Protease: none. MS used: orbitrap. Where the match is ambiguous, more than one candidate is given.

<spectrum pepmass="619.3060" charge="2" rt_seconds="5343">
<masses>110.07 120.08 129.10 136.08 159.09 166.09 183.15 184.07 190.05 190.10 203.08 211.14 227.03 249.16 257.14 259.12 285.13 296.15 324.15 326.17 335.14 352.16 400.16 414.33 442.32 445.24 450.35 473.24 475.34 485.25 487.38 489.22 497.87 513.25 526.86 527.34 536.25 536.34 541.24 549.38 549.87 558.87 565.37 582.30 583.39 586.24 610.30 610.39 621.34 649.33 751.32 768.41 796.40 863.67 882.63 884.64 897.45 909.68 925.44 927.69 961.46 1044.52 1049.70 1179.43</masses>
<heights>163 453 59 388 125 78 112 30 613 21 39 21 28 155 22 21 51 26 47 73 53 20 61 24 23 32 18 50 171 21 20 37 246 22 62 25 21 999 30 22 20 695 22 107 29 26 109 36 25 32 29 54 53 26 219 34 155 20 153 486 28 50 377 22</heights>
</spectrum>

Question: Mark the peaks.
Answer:
166.09,y1+
352.16,y2+
489.22,y3+
751.32,y5+
961.46,y7+
249.16,a2+
610.30,p-H2O++
326.17,internal PID
400.16,internal DFH
473.24,internal PIDF
513.25,internal IDFH
586.24,internal DFHW
110.07,Imm-H
120.08,Imm-F
136.08,Imm-Y
159.09,Imm-W

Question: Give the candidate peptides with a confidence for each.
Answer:
1) IYPIDFHWF	confident